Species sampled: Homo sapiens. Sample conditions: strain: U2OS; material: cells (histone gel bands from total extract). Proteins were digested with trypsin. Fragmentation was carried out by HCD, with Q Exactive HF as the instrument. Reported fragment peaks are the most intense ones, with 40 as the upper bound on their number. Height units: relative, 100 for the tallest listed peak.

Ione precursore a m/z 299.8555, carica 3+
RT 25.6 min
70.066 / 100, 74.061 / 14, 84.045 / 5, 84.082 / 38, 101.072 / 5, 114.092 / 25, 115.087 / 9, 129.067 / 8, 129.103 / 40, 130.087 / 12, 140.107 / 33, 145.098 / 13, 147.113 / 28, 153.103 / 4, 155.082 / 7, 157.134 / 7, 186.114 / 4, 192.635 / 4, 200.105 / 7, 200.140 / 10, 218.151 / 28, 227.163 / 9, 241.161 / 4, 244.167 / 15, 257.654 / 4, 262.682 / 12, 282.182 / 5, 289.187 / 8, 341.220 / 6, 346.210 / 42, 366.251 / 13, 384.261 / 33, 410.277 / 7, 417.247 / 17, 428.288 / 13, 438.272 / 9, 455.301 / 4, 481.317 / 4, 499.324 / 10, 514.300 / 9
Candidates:
- LKAPAAAGAK (confidence 98%)
PTMs: none; Molecular formula: C40H72N12O11; Monoisotopic mass: 896.5444 Da; Share of listed intensity explained: 58%; Backbone bonds with an ion: 5 of 9; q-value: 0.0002; From protein: Transcription factor SOX-11 (SOX11, P35716); Location: 170-179; Protein's organism: Homo sapiens; Neutral mass: 896.545 Da; Residues whose order the peaks leave open: L1-P4, A7-G8
Annotated peaks:
147.113: y1
74.061: y1^2+
218.151: y2
346.210: y4
417.247: y5
410.277: b4
481.317: b5
241.161: b5^2+
129.103: y1-H2O
130.087: y1-NH3
200.140: y2-H2O
101.072: int(AG-CO)
129.067: int(AG)
200.105: int(AAG)
70.066: Imm-P
84.082: Imm-K-NH3